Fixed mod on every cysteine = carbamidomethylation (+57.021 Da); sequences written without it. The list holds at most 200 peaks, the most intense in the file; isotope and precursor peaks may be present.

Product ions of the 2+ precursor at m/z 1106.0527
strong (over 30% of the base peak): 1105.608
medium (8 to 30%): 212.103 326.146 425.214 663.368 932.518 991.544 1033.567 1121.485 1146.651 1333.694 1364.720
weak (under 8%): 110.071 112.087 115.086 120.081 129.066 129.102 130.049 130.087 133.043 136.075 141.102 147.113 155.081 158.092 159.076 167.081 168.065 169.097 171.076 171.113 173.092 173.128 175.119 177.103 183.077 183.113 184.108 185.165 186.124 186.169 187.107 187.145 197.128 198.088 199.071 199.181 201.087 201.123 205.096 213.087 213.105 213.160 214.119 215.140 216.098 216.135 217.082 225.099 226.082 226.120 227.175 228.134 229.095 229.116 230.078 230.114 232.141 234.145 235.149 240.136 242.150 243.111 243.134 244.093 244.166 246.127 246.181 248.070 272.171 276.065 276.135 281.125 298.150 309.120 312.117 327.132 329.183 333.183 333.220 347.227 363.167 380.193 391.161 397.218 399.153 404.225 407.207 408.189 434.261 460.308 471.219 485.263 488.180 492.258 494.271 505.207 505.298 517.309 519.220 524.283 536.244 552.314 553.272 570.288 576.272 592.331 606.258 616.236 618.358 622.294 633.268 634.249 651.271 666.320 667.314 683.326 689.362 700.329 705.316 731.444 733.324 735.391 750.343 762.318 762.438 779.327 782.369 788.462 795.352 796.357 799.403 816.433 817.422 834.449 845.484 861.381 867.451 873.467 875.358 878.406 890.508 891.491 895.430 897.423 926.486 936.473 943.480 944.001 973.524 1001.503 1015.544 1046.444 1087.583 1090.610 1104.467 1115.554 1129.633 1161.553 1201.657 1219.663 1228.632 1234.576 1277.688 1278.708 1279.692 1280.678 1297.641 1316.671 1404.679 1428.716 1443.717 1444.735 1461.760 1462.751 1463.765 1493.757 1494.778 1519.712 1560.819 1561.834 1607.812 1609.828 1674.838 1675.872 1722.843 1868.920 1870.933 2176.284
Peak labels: 326.146 [internal PNN]; 991.544 [y10]; 1121.485 [b10]; 663.368 [y7]; 425.214 [internal VPNN]; 1333.694 [y13]; 212.103 [internal ASA-18]; 750.343 [b7]; 592.331 [y6]; 147.113 [y1]; 762.438 [y8]; 434.261 [y4]; 1090.610 [y11]; 651.271 [b6]; 1444.735 [y14-17]; 1219.663 [y12]; 129.102 [y1-18]; 1461.760 [y14]; 553.272 [internal PNNVQ]; 634.249 [b6-17]; 130.087 [y1-17]; 1462.751 [y14 iso1]; 246.181 [y2]; 505.298 [y5]; 878.406 [b8]; 861.381 [b8-17]; 519.220 [b5-18]; 230.114 [internal ASA]; 873.467 [y9-17]; 667.314 [internal PNNVQN]; 329.183 [internal VTQ]; 199.071 [a2]; 471.219 [internal VQNE]; 1868.920 [y18-17]; 973.524 [y10-18]; 733.324 [b7-17]; 1201.657 [y12-18]; 1316.671 [y13-17]; 1560.819 [y15]; 943.480 [y18^2]; 633.268 [b6-18]; 1463.765 [y14 iso2]; 213.105 [internal ASA-18 iso1]
Candidate sequences:
- (pyro)-QDVPNNVQNEVTQVASATSVK (99%)
Modifications: cyclisation to pyroglutamate on the N-terminus; Molecular formula: C92H151N27O36; Matched intensity: 33%; Neutral mass: 2210.091 Da

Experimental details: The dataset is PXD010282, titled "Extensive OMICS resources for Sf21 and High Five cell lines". The study covers Spodoptera frugiperda and Trichoplusia ni. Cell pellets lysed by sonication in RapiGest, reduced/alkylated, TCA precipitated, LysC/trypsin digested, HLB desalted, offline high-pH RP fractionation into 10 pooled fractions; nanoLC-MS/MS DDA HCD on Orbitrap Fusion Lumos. Sample conditions: strain: Sf21; material: cells; extract: tryptic peptides, high pH reversed-phase prefractionated; method: MaxQuant Andromeda peak list, HCD FTMS. The proteins were cleaved with trypsin. Note that fragments of known charge are reported as if singly charged.